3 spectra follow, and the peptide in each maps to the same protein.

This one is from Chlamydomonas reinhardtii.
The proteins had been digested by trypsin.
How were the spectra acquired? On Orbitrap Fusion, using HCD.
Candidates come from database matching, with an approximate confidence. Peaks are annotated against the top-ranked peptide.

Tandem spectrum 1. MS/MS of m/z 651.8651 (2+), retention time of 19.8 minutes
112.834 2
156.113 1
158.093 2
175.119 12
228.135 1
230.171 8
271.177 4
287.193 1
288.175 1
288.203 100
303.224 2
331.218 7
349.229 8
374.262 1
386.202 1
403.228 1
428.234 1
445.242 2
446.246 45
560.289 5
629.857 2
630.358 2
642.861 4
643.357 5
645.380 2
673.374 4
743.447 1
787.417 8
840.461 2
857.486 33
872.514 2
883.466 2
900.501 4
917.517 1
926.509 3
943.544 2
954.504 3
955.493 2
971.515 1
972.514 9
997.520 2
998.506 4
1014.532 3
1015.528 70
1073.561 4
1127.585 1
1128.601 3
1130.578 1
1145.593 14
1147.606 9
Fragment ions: {"y1": 175.119, "y2": 288.203, "y3": 403.228, "y5": 630.358, "y6": 743.447, "y7": 857.486, "y8": 972.514, "b1": 331.218, "b2": 446.246, "b3": 560.289, "b4": 673.374, "b5": 787.417, "b6": 900.501, "b7": 1015.528, "y1-17": 158.093, "y2-17": 271.177, "y3-17": 386.202, "y7-17": 840.461, "y8-18": 954.504, "y8-17": 955.493, "b2-18": 428.234, "b6-17": 883.466, "b7-18": 997.520, "b7-17": 998.506, "a1": 303.224, "a4": 645.380, "precursor-18^2": 642.861, "precursor-17^2": 643.357, "internal NL": 228.135, "intact tag": 230.171}
Likeliest peptide: [+229.1629]-TN[+0.9840]NLNLDIR
Posterior probability: 0.99

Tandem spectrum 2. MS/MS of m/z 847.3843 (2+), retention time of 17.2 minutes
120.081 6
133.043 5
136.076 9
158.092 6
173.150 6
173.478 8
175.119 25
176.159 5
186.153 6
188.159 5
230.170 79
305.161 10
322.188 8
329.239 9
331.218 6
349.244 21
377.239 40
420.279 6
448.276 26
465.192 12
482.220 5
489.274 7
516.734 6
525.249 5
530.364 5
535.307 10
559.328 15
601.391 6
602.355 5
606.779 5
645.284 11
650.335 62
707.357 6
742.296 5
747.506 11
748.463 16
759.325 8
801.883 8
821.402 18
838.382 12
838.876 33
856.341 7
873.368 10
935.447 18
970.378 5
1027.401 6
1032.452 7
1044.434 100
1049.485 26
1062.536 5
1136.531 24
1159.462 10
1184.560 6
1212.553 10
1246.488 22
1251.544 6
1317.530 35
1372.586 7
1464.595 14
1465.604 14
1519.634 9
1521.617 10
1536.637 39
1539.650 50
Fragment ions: {"y1": 175.119, "y2": 322.188, "y3": 482.220, "y4": 645.284, "y5": 759.325, "y6": 873.368, "y8": 1044.434, "y9": 1159.462, "y10": 1246.488, "y11": 1317.530, "b1": 377.239, "b2": 448.276, "b3": 535.307, "b4": 650.335, "b5": 707.357, "b6": 821.402, "b7": 935.447, "b8": 1049.485, "b9": 1212.553, "b10": 1372.586, "y1-17": 158.092, "y2-17": 305.161, "y3-17": 465.192, "y5-17": 742.296, "y6-17": 856.341, "y7-17": 970.378, "y8-17": 1027.401, "b8-17": 1032.452, "a1": 349.244, "a2": 420.279, "a9": 1184.560, "precursor-18^2": 838.382, "precursor-17^2": 838.876, "F immonium": 120.081, "C(cam) immonium": 133.043, "Y immonium": 136.076, "intact tag": 230.170}
Likeliest peptide: [+229.1629]-FASN[+0.9840]GNNNYC[+57.0215]FR
Posterior probability: 0.99

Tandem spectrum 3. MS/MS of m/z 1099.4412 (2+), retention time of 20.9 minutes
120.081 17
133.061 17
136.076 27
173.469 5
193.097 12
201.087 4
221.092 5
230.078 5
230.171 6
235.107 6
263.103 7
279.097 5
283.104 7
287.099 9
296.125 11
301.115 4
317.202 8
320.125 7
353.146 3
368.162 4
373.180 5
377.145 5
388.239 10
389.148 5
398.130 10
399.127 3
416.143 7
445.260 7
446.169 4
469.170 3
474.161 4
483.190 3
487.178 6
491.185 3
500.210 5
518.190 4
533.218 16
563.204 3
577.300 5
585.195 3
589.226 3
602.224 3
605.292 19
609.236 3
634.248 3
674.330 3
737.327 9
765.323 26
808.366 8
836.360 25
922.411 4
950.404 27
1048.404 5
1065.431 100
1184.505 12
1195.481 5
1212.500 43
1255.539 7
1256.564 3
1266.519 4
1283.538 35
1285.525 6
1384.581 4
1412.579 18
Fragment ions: {"y1": 133.061, "y2": 296.125, "y3": 353.146, "y4": 500.210, "b1": 317.202, "b2": 388.239, "b3": 445.260, "b4": 605.292, "b5": 765.323, "b6": 836.360, "b7": 950.404, "b8": 1065.431, "b9": 1212.500, "b10": 1283.538, "b11": 1412.579, "y2-17": 279.097, "y4-17": 483.190, "b8-17": 1048.404, "b9-17": 1195.481, "b10-17": 1266.519, "a4": 577.300, "a5": 737.327, "a6": 808.366, "a7": 922.411, "a9": 1184.505, "a10": 1255.539, "a11": 1384.581, "internal GY-28": 193.097, "internal AE": 201.087, "internal GY": 221.092, "internal ND": 230.078, "internal DF-28": 235.107, "internal DF": 263.103, "internal GND": 287.099, "internal AND": 301.115, "internal DFG": 320.125, "internal FGY": 368.162, "internal NDF": 377.145, "internal EGND": 416.143, "F immonium": 120.081, "Y immonium": 136.076, "intact tag": 230.171}
Likeliest peptide: [+229.1629]-SAGC[+57.0215]C[+57.0215]ANDFAEGNDFGYN
Posterior probability: 0.99

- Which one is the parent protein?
  Pherophorin domain-containing protein (CHLRE_05g238687v5, A0A2K3DT09).

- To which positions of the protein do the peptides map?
  FASNGNNNYCFR (621-632), TNNLNLDIR (703-711), SAGCCANDFAEGNDFGYN (748-765).

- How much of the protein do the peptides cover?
  Coverage: 39 of 768 residues, 5%.